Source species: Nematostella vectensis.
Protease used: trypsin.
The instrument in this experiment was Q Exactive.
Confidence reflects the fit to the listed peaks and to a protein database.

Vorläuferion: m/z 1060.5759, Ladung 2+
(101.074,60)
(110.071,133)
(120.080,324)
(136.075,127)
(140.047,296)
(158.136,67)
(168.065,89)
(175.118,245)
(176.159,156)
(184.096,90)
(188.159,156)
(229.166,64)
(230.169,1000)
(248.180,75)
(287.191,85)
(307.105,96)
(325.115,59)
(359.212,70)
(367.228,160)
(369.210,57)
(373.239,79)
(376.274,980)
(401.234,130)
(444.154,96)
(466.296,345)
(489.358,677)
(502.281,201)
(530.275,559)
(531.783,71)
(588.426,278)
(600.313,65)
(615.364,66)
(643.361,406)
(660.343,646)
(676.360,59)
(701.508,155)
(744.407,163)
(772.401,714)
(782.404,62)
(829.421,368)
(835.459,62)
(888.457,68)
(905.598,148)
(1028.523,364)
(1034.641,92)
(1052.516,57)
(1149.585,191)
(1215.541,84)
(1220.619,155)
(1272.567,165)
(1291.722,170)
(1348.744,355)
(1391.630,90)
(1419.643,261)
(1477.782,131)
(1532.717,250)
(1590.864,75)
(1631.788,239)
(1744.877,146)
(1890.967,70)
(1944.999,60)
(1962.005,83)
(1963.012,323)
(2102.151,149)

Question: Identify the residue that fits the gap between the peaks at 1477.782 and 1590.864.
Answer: The spacing of 113.082 matches leucine or isoleucine (L/I), whose residue mass is 113.084.

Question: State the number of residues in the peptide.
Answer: 15 residues in total.

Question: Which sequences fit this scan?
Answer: (tmt)-GNELEGPC(cam)EGFLVIK(tmt) (very strong, 99%)

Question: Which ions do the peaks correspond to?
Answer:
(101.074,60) [unknown]
(110.071,133) [unknown]
(120.080,324) [immonium F]
(136.075,127) [unknown]
(140.047,296) [unknown]
(158.136,67) [unknown]
(168.065,89) [unknown]
(175.118,245) [unknown]
(176.159,156) [unknown]
(184.096,90) [unknown]
(188.159,156) [unknown]
(229.166,64) [unknown]
(230.169,1000) [cleaved tag]
(248.180,75) [unknown]
(287.191,85) [b1]
(307.105,96) [unknown]
(325.115,59) [unknown]
(359.212,70) [unknown]
(367.228,160) [unknown]
(369.210,57) [unknown]
(373.239,79) [a2]
(376.274,980) [y1]
(401.234,130) [b2]
(444.154,96) [int. EGPC(cam)]
(466.296,345) [unknown]
(489.358,677) [y2]
(502.281,201) [a3]
(530.275,559) [b3]
(531.783,71) [unknown]
(588.426,278) [y3]
(600.313,65) [unknown]
(615.364,66) [a4]
(643.361,406) [b4]
(660.343,646) [unknown]
(676.360,59) [unknown]
(701.508,155) [y4]
(744.407,163) [a5]
(772.401,714) [b5]
(782.404,62) [unknown]
(829.421,368) [b6]
(835.459,62) [unknown]
(888.457,68) [unknown]
(905.598,148) [y6]
(1028.523,364) [unknown]
(1034.641,92) [y7]
(1052.516,57) [unknown]
(1149.585,191) [unknown]
(1215.541,84) [b9]
(1220.619,155) [unknown]
(1272.567,165) [b10]
(1291.722,170) [y9]
(1348.744,355) [y10]
(1391.630,90) [unknown]
(1419.643,261) [b11]
(1477.782,131) [y11]
(1532.717,250) [b12]
(1590.864,75) [y12]
(1631.788,239) [b13]
(1744.877,146) [b14]
(1890.967,70) [unknown]
(1944.999,60) [unknown]
(1962.005,83) [unknown]
(1963.012,323) [unknown]
(2102.151,149) [unknown]